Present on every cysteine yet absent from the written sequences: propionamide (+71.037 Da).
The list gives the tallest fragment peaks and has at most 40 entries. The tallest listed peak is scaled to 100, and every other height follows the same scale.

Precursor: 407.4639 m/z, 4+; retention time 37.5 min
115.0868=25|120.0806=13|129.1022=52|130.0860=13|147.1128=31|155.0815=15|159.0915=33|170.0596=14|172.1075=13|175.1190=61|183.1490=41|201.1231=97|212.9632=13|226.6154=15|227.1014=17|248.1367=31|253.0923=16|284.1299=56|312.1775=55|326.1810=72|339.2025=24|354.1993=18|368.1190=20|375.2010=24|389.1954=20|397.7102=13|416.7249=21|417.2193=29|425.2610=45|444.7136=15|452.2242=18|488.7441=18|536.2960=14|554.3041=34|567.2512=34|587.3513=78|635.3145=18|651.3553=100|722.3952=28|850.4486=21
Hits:
1. AKDHDPLQAPELHR (99%)
Mods: none
Calculated mass: 1625.8274 Da
Explained intensity: 59%
Backbone bonds with an ion: 9 of 13
Protein match: Heme oxygenase 1 (HMOX1, Q5E9F2)
Order not shown by the fragments: A1-H4, P6-L7
Identified fragments: 175.1190 (y1); 226.6154 (b4(2+)); 227.1014 (int. PE); 253.0923 (int. DH); 284.1299 (b5(2+)); 312.1775 (y2); 326.1810 (y5(2+)); 339.2025 (int. PLQ); 354.1993 (y9(3+)); 368.1190 (int. DHD); 389.1954 (b7(2+)); 416.7249 (y7-H2O(2+)); 417.2193 (y7-NH3(2+)); 425.2610 (y3); 444.7136 (b8-NH3(2+)); 452.2242 (b4); 488.7441 (b9(2+)); 536.2960 (y4-H2O); 554.3041 (y4); 567.2512 (b5); 651.3553 (y5); 722.3952 (y6); 850.4486 (y7)

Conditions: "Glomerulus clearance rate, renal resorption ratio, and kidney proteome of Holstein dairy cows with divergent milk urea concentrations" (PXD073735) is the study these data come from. Derived from Bos taurus. Experimental condition: strain: German Holstein; material: kidney cortex and medulla; medium: total mixed ration, 15% crude protein. Protein digestion was performed with trypsin. Mass spectrometer used: Q Exactive HF.